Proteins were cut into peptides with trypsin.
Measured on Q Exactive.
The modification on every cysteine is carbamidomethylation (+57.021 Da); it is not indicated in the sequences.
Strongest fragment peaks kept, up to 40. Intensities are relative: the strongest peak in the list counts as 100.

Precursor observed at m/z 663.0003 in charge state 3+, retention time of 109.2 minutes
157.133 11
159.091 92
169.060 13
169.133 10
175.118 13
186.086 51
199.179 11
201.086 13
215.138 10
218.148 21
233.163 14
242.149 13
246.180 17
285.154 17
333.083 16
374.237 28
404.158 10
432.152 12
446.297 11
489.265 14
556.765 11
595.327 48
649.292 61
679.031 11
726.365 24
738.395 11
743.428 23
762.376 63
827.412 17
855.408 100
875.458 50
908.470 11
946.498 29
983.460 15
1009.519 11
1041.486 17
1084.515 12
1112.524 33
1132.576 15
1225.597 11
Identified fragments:
218.148,y2 +AK
374.237,y4 +GV
489.265,y5 +D
649.292,y6 +C
762.376,y7 +L
875.458,y8 +L
946.498,y9 +A
1132.576,y10 +W
595.327,b5
726.365,b6 +M
855.408,b7 +E
1041.486,b8 +W
1112.524,b9 +A
556.765,b9 2+
1225.597,b10 +L
175.118,b3-H2O 2+
827.412,a7
333.083,int. CDG
432.152,int. CDGV
159.091,imm(W)
Call: RPINNMEWALLCDGVAK
Probability: 99%
Calculated monoisotopic mass: 1985.9815 Da
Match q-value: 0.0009